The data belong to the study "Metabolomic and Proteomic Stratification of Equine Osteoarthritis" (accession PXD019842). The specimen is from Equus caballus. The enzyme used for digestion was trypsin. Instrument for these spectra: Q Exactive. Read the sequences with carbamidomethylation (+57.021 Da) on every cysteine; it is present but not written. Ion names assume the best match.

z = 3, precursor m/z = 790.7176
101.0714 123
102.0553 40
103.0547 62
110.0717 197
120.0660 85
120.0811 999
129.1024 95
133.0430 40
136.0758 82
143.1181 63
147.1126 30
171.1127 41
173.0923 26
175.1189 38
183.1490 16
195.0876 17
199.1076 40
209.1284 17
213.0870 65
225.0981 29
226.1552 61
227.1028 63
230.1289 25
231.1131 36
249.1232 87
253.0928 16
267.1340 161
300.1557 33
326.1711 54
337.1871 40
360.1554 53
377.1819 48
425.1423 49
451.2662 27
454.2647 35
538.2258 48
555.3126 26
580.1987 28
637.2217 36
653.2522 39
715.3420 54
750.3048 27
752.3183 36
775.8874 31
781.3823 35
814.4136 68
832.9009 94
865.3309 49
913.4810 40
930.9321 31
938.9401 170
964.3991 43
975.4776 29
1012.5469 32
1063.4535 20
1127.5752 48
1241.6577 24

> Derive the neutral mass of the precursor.
2369.131 Da, the result of (m/z minus 1.00728) times 3.

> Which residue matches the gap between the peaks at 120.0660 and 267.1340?
A residue mass of 147.0684, that of phenylalanine (F), matches the observed gap of 147.0680.

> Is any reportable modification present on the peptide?
The answer is no.

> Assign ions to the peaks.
{"y(1) +T": 120.07, "y(2) +F": 267.13, "b(2) +KP": 226.16, "b(4) +EV": 454.26, "b(5) +T": 555.31, "b(6) +C": 715.34, "b(7) +V": 814.41, "b(8) +V": 913.48, "b(9) +V": 1012.55, "b(10) +D": 1127.58, "b(15)++": 832.90, "b(17)++ +PD": 938.94, "y(1)-H2O": 102.06, "y(2)-H2O": 249.12, "y(3)-H2O": 377.18, "b(2)-NH3": 209.13, "b(3)-H2O": 337.19, "int(LG-CO)": 143.12, "int(LG)": 171.11, "int(GH)": 195.09, "int(PE-CO)": 199.11, "int(DP)": 213.09, "int(HD-CO)": 225.10, "int(PE)": 227.10, "int(HD)": 253.09, "int(PEV)": 326.17, "int(GHDD)": 425.14, "immonium Q": 101.07, "immonium H": 110.07, "immonium F": 120.08, "immonium C(cam)": 133.04}

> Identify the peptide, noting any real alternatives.
* KPEVTCVVVDLGHDDPDVQFT (0.99)